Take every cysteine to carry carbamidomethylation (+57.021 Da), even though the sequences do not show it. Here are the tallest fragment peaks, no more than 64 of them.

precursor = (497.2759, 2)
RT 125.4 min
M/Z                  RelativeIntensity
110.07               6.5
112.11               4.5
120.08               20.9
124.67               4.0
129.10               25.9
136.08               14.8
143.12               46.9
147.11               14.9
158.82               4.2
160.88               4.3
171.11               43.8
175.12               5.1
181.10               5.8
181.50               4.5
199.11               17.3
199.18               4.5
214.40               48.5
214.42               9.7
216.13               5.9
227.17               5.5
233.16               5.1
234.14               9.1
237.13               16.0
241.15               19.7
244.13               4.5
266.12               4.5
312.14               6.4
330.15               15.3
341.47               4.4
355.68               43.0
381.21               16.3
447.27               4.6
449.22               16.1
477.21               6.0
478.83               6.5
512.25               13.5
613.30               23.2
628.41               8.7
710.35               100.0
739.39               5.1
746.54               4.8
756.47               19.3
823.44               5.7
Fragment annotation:
147.11	y1+ +K
234.14	y2+ +S
381.21	y3+ +F
512.25	y4+ +M
613.30	y5+ +T
710.35	y6+ +P
355.68	y6++
823.44	y7+ +L
171.11	b2+ +GL
129.10	y1-H2O+
216.13	y2-H2O+
143.12	a2+
181.10	int(PT-H2O)
199.11	int(PT)
199.18	int(LL-CO)
227.17	int(LL)
312.14	int(PTM-H2O)
330.15	int(PTM)
477.21	int(PTMF)
120.08	Imm-F
ID: GLLPTMFSK
Posterior probability: 99%
Chemical formula: C46H76N10O12S
Calculated monoisotopic mass: 992.5365 Da
Intensity explained: 66%
Bond coverage: 7 of 8
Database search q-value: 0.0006
From protein: Cobyrinic Acid a,c-diamide synthase (NAMH_0315, B9L7Y0)
Protein positions: 180-188
Precursor neutral mass: 992.537 Da
Order taken from the database: G1-L2

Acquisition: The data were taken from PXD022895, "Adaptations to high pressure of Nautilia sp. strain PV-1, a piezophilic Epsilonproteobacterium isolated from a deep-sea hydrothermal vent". Sample source (organism): Nautilia sp. PV-1. The sample: strain: PV-1; material: cells; genome: NZ_CP026530. Protease for the digest: trypsin. The spectra were recorded on Q Exactive HF.